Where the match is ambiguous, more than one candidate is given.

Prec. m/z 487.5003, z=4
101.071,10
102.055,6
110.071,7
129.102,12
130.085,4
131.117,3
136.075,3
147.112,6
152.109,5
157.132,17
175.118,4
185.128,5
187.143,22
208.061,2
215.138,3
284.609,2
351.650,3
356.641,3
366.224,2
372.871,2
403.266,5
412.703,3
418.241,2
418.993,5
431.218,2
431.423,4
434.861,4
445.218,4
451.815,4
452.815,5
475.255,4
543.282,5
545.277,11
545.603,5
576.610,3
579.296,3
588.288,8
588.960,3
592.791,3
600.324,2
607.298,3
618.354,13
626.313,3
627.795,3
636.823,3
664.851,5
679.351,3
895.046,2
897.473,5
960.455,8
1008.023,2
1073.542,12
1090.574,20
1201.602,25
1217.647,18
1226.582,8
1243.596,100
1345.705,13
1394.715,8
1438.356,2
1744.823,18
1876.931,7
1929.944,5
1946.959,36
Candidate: ALEHHRSEIQAEQDRK
Match probability: 99%
Bonds covered: 10 of 15; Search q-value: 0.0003; Organism: Homo sapiens; Observed mass: 1945.972 Da; Order not fixed by the main ion series: A1-L2, R6-E8, E12-Q13
Assignments: y1 = 147.112, y2++ = 152.109, y3 = 418.241, y13+++ = 545.277, b2 = 185.128, b5 = 588.288, b8 = 960.455, b9 = 1073.542, b10 = 1201.602, b11++ = 636.823, y1-H2O = 129.102, y1-NH3 = 130.085, y14-H2O = 1744.823, b10-NH3++ = 592.791, a2 = 157.132, parent = 1946.959, imm(Q) = 101.071, imm(E) = 102.055, imm(H) = 110.071

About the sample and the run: organism=Homo sapiens. The proteins had been digested by trypsin. The mass spectrometer used for acquisition was Q Exactive. Fragment m/z values are singly charged equivalents where a charge could be assigned, and as recorded otherwise.